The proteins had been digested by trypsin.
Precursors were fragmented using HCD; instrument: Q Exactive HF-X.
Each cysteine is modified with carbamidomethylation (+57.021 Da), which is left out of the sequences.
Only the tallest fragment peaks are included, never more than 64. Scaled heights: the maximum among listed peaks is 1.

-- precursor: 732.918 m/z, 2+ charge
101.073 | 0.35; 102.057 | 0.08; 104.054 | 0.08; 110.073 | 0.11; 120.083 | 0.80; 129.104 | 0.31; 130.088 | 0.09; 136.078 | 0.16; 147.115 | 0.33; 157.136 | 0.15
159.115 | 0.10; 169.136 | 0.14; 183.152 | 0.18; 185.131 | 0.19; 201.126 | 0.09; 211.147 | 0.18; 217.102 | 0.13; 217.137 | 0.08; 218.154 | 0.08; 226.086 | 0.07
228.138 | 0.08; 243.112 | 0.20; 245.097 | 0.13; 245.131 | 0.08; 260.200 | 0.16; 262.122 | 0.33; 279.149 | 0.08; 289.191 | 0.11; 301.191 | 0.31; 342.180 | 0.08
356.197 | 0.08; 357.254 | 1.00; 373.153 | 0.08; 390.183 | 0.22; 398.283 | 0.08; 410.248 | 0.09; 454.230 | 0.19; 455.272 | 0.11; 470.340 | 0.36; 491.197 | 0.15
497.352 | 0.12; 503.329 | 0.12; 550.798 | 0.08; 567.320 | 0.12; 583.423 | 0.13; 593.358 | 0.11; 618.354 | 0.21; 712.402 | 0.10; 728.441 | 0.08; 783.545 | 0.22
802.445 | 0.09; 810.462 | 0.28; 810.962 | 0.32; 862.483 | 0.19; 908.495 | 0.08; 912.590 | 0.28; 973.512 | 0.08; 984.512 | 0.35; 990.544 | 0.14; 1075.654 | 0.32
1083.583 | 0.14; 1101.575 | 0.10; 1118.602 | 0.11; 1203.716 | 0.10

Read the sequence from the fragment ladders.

Precursor m/z = 732.918, charge = 2+, neutral mass = 1463.821 Da.

The y ions, taken from the C-terminus, build up from water plus a proton (19.018):
y1 147.115: +128.097 = K
y2 260.200: +113.085 = L/I
y3 357.254: +97.054 = P
y4 470.340: +113.086 = L/I
y5 583.423: +113.083 = L/I
y7 783.545: +200.122 = a gap (could be L/I + S, or T + V, in either order)
y8 912.590: +129.045 = E
y9 1075.654: +163.064 = Y
y10 1203.716: +128.062 = Q
Last y ion to whole peptide (MH+): 261.11 = a gap (could be F + N, in either order)

The b ladder begins at 1.007 (a proton) and is read from the N-terminus:
b2 262.122: +261.115 = a gap (could be F + N, in either order)
b3 390.183: +128.061 = Q

What the steps support is <gap 261.115>QYE<gap 200.122>LLPLK; they leave the rest open. I and L are not distinguished.

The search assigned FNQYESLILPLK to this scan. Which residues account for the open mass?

FN weighs 261.111, for the gap of 261.115.
SL weighs 200.116, for the gap of 200.122.
Peptide mass: 1463.802 Da (calculated).

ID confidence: almost certain, 99%
Peaks accounted for: 101.07 is imm. Q, 102.06 is imm. E, 120.08 is imm. F, 129.10 is y1-H2O, 130.09 is y1-NH3, 136.08 is imm. Y, 147.12 is y1, 183.15 is int. LP-CO, 201.13 is int. SL, 211.15 is int. LP, 243.11 is int. NQ, 245.10 is b2-NH3, 260.20 is y2, 262.12 is b2, 357.25 is y3, 373.15 is b3-NH3, 390.18 is b3, 470.34 is y4, 583.42 is y5, 593.36 is y10-H2O^2, 783.55 is y7, 912.59 is y8, 1075.65 is y9, 1203.72 is y10